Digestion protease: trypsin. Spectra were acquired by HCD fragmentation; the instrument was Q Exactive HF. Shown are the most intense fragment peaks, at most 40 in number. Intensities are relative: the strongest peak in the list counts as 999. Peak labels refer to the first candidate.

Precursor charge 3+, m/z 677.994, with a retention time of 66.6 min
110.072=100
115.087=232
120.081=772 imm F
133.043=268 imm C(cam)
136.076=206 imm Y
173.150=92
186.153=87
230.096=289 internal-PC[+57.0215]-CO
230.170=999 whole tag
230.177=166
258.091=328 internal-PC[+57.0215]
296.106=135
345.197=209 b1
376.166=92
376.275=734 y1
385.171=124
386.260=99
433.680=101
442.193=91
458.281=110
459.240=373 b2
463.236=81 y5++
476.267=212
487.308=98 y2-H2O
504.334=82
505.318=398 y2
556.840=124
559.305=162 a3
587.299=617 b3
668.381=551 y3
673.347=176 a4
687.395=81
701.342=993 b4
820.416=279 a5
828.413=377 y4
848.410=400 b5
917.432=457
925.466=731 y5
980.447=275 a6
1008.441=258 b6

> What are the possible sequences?
[+229.1629]-DNQNFC[+57.0215]VPC[+57.0215]YEK[+229.1629], confident, 99%

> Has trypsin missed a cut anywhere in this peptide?
None were missed.

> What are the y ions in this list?
y1, y2, y3, y4 and y5.